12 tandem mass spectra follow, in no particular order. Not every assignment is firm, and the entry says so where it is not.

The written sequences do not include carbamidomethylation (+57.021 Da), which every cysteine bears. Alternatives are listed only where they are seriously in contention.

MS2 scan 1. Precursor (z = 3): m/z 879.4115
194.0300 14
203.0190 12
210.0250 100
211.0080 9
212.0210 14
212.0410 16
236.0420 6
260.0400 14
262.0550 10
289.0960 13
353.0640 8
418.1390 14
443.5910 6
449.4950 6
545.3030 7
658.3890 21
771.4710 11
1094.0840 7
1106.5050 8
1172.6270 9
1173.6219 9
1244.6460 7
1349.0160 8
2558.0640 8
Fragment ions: 545.3030 [y4], 658.3890 [y5], 771.4710 [y6], 1172.6270 [y10], 289.0960 [b2], 418.1390 [b3], 1173.6219 [y10 isotope]
Sequence: CQEMEQEAKEQATDNAILEQIR as its M+2 isotope
Match confidence: 90%
Mods: only the fixed ones; Chemical formula: C106H176N32O42S2; Explained intensity: 25%

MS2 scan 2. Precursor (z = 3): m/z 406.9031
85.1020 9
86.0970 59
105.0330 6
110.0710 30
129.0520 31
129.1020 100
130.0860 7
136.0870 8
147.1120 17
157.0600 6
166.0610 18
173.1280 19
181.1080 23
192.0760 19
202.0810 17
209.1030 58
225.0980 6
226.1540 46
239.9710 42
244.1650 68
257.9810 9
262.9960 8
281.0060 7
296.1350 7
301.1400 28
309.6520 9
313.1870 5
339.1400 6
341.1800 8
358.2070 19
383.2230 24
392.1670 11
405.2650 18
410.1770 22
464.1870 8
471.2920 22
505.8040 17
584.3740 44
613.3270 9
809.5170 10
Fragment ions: 147.1120 [y1], 244.1650 [y2], 358.2070 [y3], 471.2920 [y4], 584.3740 [y5], 809.5170 [y7], 405.2650 [y7^2], 505.8040 [y9^2], 383.2230 [y10^3], 209.1030 [b2], 296.1350 [b3], 410.1770 [b4], 129.1020 [y1-H2O], 130.0860 [y1-NH3], 226.1540 [y2-H2O], 341.1800 [y3-NH3], 392.1670 [b4-H2O], 309.6520 [b6-NH3^2], 181.1080 [a2], 202.0810 [SN internal], 225.0980 [HS internal], 339.1400 [HSN internal], 86.0970 [imm L/I], 110.0710 [imm H]
Sequence: AHSNPKIINPK
Match confidence: 99%
Mods: none; Chemical formula: C54H91N17O15; Explained intensity: 74%

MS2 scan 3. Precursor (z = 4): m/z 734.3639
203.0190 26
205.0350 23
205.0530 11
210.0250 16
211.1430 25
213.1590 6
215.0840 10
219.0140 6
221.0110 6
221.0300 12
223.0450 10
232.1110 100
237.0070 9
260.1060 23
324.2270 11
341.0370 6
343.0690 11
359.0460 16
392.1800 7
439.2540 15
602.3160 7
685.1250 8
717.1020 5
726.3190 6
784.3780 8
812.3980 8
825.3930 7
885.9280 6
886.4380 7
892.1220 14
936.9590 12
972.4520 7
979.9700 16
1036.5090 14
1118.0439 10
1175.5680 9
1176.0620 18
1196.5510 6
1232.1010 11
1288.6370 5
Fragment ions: 726.3190 [y5], 825.3930 [y6], 972.4520 [y7], 1196.5510 [y9], 812.3980 [y13^2], 885.9280 [y14^2], 979.9700 [y16^2], 1036.5090 [y17^2], 1118.0439 [y18^2], 1175.5680 [y19^2], 1232.1010 [y20^2], 1288.6370 [y21^2], 260.1060 [b2], 232.1110 [a2], 211.1430 [PL internal], 324.2270 [PLL internal], 392.1800 [LDY internal], 439.2540 [PLLD internal], 602.3160 [PLLDY internal], 1176.0620 [y19^2 isotope]
Sequence: CVPLLDYLSTFGLKESHFVQMYER as its M+2 isotope
Match confidence: 99%
Mods: only the fixed ones; Chemical formula: C134H202N32O38S2; Explained intensity: 58%

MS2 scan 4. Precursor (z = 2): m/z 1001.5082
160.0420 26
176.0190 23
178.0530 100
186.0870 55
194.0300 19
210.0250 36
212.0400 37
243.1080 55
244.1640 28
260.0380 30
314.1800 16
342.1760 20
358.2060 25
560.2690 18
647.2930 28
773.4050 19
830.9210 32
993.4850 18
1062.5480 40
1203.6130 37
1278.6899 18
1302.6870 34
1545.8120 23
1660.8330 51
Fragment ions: 244.1640 [y2], 358.2060 [y3], 560.2690 [y5], 647.2930 [y6], 1203.6130 [y11], 1302.6870 [y12], 1545.8120 [y15], 773.4050 [y15^2], 1660.8330 [y16], 830.9210 [y16^2], 186.0870 [b2], 243.1080 [b3], 342.1760 [b4], 314.1800 [a4]
Sequence: NAGVN(+0.98)GSVVSEKVLSSDNPK
Match confidence: 90%
Mods: deamidation on N5; Chemical formula: C83H140N24O33; Explained intensity: 56%

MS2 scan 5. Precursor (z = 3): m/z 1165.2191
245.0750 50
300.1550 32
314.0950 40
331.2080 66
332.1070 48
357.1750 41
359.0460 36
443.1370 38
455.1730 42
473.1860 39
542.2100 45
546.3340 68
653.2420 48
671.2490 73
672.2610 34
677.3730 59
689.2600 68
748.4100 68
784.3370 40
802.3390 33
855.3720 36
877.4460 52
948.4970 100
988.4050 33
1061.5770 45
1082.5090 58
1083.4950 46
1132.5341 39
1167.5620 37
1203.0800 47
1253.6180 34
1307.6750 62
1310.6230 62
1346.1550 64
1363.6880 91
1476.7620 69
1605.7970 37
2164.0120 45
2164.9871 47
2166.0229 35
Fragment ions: 331.2080 [y3], 546.3340 [y5], 677.3730 [y6], 748.4100 [y7], 877.4460 [y8], 948.4970 [y9], 1061.5770 [y10], 1363.6880 [y13], 1476.7620 [y14], 1605.7970 [y15], 2164.0120 [y21], 1082.5090 [y21^2], 1167.5620 [y23^2], 1203.0800 [y24^2], 473.1860 [b4], 689.2600 [b6], 802.3390 [b7], 988.4050 [b9], 455.1730 [b4-H2O], 542.2100 [b5-H2O], 671.2490 [b6-H2O], 784.3370 [b7-H2O], 855.3720 [b8-H2O], 1310.6230 [b13-H2O], 245.0750 [ED internal], 300.1550 [LAD internal], 314.0950 [EDS-H2O internal], 332.1070 [EDS internal], 357.1750 [ADVA internal]
Sequence: EVEDSELADVAAVSAGNNDEIGNMIAEAMSKVGR as its M+2 isotope
Match confidence: 99%
Mods: none; Chemical formula: C142H235N41O57S2; Explained intensity: 76%

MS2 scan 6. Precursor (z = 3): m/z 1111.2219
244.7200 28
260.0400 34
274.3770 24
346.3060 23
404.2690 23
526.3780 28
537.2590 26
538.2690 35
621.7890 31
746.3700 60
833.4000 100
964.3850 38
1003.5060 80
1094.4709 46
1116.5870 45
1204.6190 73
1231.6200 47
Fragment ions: 746.3700 [y7], 833.4000 [y8], 1003.5060 [y10], 1116.5870 [y11], 1231.6200 [y12]
Sequence: SVKKGIVKPEESETDEDDLDLGISPNATSEK as its M+1 isotope
Match confidence: 60%
Also possible: something unlisted (confidence 40%)

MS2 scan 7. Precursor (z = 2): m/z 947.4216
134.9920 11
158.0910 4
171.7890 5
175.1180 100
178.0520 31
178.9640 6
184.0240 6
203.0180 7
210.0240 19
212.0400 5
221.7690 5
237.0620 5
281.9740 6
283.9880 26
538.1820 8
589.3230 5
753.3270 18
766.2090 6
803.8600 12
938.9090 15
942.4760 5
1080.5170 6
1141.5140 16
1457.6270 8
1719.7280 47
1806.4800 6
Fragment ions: 175.1180 [y1], 753.3270 [y6], 1080.5170 [y9], 538.1820 [b5], 1141.5140 [b10], 1457.6270 [b13], 1719.7280 [b15], 158.0910 [y1-NH3], 938.9090 [p-NH3^2]
Sequence: SAENNLYVVEGMQFDR + a sodium ion in place of a proton (+21.982 Da) (site open)
Match confidence: 30%
Also possible: something unlisted (confidence 70%)

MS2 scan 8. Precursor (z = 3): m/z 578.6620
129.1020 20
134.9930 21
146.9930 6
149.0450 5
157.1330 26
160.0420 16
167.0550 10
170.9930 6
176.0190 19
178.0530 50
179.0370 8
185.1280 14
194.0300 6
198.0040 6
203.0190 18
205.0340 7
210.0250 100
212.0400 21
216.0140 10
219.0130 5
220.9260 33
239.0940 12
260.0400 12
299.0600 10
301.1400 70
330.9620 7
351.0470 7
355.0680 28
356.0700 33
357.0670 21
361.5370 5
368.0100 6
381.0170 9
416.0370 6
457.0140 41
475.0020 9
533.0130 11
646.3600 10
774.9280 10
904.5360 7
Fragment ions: 904.5360 [y8], 646.3600 [y13^2], 774.9280 [y16^2], 185.1280 [b2], 129.1020 [y1-H2O], 157.1330 [a2]
Sequence: ALGSIGAGTTPGRVYKGK as its M+1 isotope
Match confidence: 60%
Also possible: something unlisted (confidence 40%)

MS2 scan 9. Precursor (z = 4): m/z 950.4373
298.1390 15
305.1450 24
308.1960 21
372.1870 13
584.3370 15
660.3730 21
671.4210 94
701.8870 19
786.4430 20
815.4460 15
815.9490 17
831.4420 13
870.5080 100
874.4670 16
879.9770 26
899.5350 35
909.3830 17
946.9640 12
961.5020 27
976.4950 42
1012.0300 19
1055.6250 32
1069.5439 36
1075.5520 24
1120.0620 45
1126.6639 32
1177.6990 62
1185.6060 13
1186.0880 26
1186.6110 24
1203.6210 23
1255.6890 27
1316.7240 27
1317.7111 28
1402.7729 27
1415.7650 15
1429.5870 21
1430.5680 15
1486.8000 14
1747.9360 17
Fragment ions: 671.4210 [y6], 786.4430 [y7], 899.5350 [y8], 1055.6250 [y10], 1126.6639 [y11], 1255.6890 [y12], 1402.7729 [y13], 701.8870 [y13^2], 815.4460 [y15^2], 879.9770 [y16^2], 961.5020 [y17^2], 1012.0300 [y18^2], 1069.5439 [y19^2], 1120.0620 [y20^2], 1185.6060 [y21^2], 909.3830 [b7], 1429.5870 [b12], 815.9490 [y15^2 isotope]
Sequence: IMFSDWEN(+0.98)GYNAMTDTYENLFEAGVIDPAKVTR
Match confidence: 70%
Also possible: IMFSDWENGYN(+0.98)AMTDTYENLFEAGVIDPAKVTR (confidence 15%)

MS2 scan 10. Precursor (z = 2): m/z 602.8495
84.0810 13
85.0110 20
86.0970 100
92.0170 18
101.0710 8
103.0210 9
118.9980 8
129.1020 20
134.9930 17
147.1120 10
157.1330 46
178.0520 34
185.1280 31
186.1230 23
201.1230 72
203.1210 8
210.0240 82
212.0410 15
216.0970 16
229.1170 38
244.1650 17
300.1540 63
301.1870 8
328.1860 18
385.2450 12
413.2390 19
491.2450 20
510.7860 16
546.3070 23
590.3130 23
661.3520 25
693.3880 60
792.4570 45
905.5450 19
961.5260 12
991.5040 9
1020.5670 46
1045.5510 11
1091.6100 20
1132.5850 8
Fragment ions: none
Sequence: unassigned

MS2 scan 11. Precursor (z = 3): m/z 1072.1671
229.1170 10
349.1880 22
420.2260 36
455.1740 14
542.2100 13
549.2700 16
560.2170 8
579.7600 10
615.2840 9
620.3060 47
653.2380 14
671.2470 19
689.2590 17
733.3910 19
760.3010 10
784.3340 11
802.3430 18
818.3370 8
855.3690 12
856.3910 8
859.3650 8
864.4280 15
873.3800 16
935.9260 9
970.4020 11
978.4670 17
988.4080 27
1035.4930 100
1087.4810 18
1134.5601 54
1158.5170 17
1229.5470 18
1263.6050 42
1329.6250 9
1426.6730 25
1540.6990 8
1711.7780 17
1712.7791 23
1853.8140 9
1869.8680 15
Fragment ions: 349.1880 [y3], 420.2260 [y4], 549.2700 [y5], 620.3060 [y6], 733.3910 [y7], 229.1170 [b2], 560.2170 [b5], 689.2590 [b6], 802.3430 [b7], 873.3800 [b8], 988.4080 [b9], 1087.4810 [b10], 1158.5170 [b11], 1229.5470 [b12], 455.1740 [b4-H2O], 542.2100 [b5-H2O], 671.2470 [b6-H2O], 784.3340 [b7-H2O], 855.3690 [b8-H2O], 970.4020 [b9-H2O]
Sequence: EVEDSELADVAAVSAGNNYEVGNM(+15.99)IAEAMAK as its M+1 isotope
Match confidence: 75%
Also possible: EVEDSELADVAAVSAGNN(+0.98)YEVGNM(+15.99)IAEAMAK (confidence 5%); something unlisted (confidence 20%)
Deamidation and a 13C precursor both add about 1 Da.

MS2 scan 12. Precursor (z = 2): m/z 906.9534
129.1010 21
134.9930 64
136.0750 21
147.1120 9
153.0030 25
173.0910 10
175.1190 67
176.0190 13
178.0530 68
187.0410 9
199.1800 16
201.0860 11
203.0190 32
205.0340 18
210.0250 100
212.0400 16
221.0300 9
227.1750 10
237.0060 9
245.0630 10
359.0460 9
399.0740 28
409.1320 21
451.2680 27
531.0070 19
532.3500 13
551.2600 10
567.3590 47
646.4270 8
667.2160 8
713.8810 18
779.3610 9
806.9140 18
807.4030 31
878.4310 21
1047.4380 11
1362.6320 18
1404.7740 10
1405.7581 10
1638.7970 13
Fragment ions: 175.1190 [y1], 451.2680 [y3], 1404.7740 [y11], 806.9140 [y13^2], 201.0860 [b2], 409.1320 [b4], 667.2160 [b6], 1362.6320 [b12], 1638.7970 [b14], 173.0910 [a2], 136.0750 [imm Y]
Sequence: AEADEEVLQILELYR plus a sodium ion in place of a proton (+21.982 Da), site not determined
Match confidence: 25%
Also possible: something unlisted (confidence 75%)

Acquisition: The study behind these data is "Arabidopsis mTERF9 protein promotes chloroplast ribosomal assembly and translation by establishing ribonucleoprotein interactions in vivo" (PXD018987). The sample under study is from Arabidopsis thaliana. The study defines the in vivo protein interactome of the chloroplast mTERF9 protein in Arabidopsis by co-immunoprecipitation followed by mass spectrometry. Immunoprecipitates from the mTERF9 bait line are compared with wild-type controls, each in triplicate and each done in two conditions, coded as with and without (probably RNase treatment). Protein cleavage by trypsin. Which instrument? Q Exactive.